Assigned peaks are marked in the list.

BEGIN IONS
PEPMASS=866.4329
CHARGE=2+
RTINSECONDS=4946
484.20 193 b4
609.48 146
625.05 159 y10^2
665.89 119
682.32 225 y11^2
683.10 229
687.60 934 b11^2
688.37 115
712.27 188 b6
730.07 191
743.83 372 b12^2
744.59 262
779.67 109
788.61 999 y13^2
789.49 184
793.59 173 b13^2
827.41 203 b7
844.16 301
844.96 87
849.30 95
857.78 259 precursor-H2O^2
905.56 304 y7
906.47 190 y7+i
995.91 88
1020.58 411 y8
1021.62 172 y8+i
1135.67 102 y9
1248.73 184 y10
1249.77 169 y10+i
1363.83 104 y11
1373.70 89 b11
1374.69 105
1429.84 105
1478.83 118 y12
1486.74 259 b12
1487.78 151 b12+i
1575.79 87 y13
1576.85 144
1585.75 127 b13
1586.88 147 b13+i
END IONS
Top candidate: (cam)-VPDDLDDFNREIVK
Conf.: 0.90
Chemical formula: C75H118N20O27
Monoisotopic mass: 1730.8475 Da
Mass error: +2.1 ppm
Explained intensity: 73%
From protein: Uncharacterized protein SAV1875 (SAV1875, P0A0K0)
Position in protein: 155-168
Taxon: Staphylococcus aureus
Precursor neutral mass: 1730.851 Da
Residues the ladder does not order: F8-E11

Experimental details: Organism(s): Staphylococcus aureus subsp. aureus str. Newman. The proteins had been digested by trypsin. Ions fragmented via CID. Low-resolution MS/MS; allow 0.5 m/z on fragment masses.